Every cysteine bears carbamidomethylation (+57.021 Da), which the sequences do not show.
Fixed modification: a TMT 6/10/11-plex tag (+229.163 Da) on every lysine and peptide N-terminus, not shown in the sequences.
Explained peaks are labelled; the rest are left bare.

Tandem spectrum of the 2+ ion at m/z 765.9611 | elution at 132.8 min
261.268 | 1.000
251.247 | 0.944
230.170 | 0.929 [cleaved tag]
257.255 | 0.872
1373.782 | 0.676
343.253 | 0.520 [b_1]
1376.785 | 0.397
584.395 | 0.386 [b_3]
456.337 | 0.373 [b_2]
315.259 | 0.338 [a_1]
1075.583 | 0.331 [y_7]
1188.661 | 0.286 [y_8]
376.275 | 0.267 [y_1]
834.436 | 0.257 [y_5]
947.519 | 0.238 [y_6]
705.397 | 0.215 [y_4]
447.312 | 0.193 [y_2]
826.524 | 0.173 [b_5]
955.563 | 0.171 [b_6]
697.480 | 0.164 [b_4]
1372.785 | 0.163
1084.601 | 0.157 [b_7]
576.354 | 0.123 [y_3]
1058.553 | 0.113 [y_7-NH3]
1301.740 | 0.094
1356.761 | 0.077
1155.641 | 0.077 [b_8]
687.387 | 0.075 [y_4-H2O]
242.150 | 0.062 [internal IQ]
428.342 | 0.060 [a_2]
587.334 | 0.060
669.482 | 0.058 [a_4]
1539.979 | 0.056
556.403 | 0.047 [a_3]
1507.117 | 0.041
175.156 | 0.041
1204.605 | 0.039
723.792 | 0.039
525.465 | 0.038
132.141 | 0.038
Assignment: LIQLEEEAK (confidence 0.99)
Modifications: only the fixed ones
Error: +0.4 ppm
Share of listed intensity explained: 55%
Cleavages seen: 8 of 8
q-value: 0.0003

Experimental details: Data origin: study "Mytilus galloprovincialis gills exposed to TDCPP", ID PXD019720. Material from Mytilus galloprovincialis was analysed. Experimental condition: run type: fraction series; material: gills; mixed conditions: control, solvent control (acetone) and TDCPP 10 µg/L at 7 and 28 days; extract: high pH reversed-phase peptide fraction; fraction: fraction 4. The protein sample was treated with trypsin for digestion. MS used: LTQ Orbitrap Elite.